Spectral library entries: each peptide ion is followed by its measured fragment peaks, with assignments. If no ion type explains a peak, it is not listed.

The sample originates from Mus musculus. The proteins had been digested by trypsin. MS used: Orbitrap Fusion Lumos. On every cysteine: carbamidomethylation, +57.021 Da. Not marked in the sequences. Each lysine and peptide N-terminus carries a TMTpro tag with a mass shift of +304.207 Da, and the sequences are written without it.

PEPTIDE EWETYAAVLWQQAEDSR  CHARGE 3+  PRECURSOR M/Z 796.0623
<pre>
101.071=7 <immonium Q>
102.056=10 <immonium E>
136.076=100 <immonium Y>
158.093=8 <y_1-NH3>
159.092=26 <immonium W>
175.120=18 <y_1>
245.078=6 <int(ED)>
245.129=5 <y_2-NH3>
262.152=41 <y_2>
305.216=18 <tag ion>
434.256=9 <b_1>
620.335=18 <b_2>
705.319=16 <y_6>
749.387=28 <b_3>
816.353=8 <y_7-NH3>
832.420=39 <b_4-H2O>
850.433=46 <b_4>
1013.501=14 <b_5>
1019.473=28 <y_8>
1084.530=13 <b_6>
1132.551=11 <y_9>
1155.571=11 <b_7>
</pre>
How sure: very strong, 99%